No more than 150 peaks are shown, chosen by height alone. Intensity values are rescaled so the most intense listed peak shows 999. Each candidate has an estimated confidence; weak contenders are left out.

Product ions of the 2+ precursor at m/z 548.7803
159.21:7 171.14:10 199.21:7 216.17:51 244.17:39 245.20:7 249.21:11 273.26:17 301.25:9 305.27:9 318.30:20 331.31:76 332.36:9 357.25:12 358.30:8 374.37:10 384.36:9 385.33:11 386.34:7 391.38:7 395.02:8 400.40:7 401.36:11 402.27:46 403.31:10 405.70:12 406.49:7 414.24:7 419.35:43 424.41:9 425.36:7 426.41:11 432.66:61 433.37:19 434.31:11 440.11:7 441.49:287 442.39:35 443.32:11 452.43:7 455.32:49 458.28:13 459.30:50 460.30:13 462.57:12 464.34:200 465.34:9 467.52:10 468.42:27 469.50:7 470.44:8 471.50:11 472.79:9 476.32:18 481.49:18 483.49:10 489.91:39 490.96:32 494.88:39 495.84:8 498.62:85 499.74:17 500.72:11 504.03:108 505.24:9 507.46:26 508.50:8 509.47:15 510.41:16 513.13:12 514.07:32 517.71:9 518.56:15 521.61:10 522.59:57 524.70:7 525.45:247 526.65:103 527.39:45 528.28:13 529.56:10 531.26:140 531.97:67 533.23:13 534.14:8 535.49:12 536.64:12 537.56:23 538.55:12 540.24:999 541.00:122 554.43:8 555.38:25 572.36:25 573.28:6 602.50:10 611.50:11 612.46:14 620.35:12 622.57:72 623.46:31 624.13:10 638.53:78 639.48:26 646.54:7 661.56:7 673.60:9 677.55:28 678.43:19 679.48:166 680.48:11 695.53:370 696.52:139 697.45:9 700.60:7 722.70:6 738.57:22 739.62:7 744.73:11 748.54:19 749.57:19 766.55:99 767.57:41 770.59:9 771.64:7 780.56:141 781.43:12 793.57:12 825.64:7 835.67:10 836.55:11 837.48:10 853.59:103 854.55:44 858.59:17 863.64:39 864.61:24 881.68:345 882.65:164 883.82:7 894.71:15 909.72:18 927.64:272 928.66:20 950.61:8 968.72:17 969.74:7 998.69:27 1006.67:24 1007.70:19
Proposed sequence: TNWGIGHSPK
Confidence: near certain
Matched intensity: 54%
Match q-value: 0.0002
Explained peaks:
- 216.17: b2
- 244.17: y2
- 331.31: y3
- 402.27: b3
- 403.31: b3 iso1
- 441.49: y8 2+
- 459.30: b4
- 460.30: b4 iso1
- 468.42: y4
- 469.50: y4 iso1
- 498.62: y9 2+
- 507.46: y5-H2O
- 508.50: y5-H2O iso1
- 525.45: y5
- 540.24: precursor-H2O 2+
- 555.38: b5-NH3
- 572.36: b5
- 573.28: b5 iso1
- 638.53: y6
- 639.48: y6 iso1
- 677.55: y7-H2O
- 695.53: y7
- 696.52: y7 iso1
- 738.57: a7
- 766.55: b7
- 767.57: b7 iso1
- 853.59: b8
- 854.55: b8 iso1
- 863.64: y8-H2O
- 881.68: y8
- 882.65: y8 iso1

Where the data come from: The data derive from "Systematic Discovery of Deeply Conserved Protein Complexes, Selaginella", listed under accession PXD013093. Sample origin: Selaginella moellendorffii. Recorded for this sample: run type: fraction series; material: green tissue; extract: native protein extract, size exclusion chromatography; fraction: SEC fraction 05. Enzyme: trypsin. The instrument used was Orbitrap Fusion Lumos. Expect fragment mass errors of up to 0.5 m/z.